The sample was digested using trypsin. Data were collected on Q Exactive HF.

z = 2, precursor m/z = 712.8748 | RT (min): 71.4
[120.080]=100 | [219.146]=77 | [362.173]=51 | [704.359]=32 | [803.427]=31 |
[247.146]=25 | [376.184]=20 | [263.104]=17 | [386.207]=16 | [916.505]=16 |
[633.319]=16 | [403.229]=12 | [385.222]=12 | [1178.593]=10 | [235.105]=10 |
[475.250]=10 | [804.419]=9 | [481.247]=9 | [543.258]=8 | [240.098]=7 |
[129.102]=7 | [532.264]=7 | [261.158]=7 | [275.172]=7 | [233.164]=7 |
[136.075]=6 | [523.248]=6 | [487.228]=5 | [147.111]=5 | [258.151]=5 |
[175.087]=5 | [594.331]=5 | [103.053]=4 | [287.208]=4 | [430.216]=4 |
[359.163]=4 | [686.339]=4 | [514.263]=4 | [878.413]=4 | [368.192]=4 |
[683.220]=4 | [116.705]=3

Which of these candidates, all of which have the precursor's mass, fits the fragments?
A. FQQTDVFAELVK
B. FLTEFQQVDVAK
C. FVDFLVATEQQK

C, peptide FVDFLVATEQQK. Matched b and y ion counts: 1 for A, 2 for B and 11 for C.

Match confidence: 99%
What each peak is:
m/z 120.08: immonium F
m/z 129.10: y1-18
m/z 147.11: y1
m/z 219.15: a2
m/z 233.16: int(FL-28)
m/z 235.11: int(DF-28)
m/z 247.15: b2
m/z 261.16: int(FL)
m/z 263.10: int(DF)
m/z 275.17: y2
m/z 362.17: b3
m/z 376.18: int(DFL)
m/z 385.22: y3-18
m/z 386.21: y3-17
m/z 403.23: y3
m/z 514.26: y4-18
m/z 532.26: y4
m/z 633.32: y5
m/z 686.34: y6-18
m/z 704.36: y6
m/z 803.43: y7
m/z 916.51: y8
m/z 1178.59: y10